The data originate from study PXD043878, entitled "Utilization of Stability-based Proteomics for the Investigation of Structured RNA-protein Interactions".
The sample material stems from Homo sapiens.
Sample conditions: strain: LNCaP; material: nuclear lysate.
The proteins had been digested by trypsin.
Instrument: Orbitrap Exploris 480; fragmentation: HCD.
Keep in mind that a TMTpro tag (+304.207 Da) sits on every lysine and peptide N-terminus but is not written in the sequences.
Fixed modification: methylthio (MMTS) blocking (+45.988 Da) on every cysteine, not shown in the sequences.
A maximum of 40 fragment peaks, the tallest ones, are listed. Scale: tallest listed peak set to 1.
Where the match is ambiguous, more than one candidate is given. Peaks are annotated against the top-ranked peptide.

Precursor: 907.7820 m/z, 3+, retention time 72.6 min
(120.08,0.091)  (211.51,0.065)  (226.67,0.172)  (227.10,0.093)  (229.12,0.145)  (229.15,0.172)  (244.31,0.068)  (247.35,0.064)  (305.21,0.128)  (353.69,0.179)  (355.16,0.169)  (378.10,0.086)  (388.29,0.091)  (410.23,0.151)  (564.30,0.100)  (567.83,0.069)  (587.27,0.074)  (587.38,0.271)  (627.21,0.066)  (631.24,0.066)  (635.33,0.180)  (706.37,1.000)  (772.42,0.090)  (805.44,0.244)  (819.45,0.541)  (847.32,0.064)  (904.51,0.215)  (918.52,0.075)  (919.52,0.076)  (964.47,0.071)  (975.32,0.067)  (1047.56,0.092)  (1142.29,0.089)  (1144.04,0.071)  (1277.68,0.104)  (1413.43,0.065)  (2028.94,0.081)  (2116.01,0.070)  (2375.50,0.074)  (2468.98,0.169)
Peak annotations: 120.08 imm F | 305.21 whole tag | 378.10 int. PMC | 564.30 b3 | 587.38 int. PGK | 635.33 b4 | 706.37 b5 | 819.45 b6 | 918.52 b7 | 919.52 b7 M+1 | 964.47 int. PGKPMC | 1047.56 b8 | 1277.68 b10
Candidate: SGDAAIVEMVPGKPMCVESF - 90%
Formula: C106[13C]14H195N23[15N]4O35S4 | Cleavages seen: 7 of 19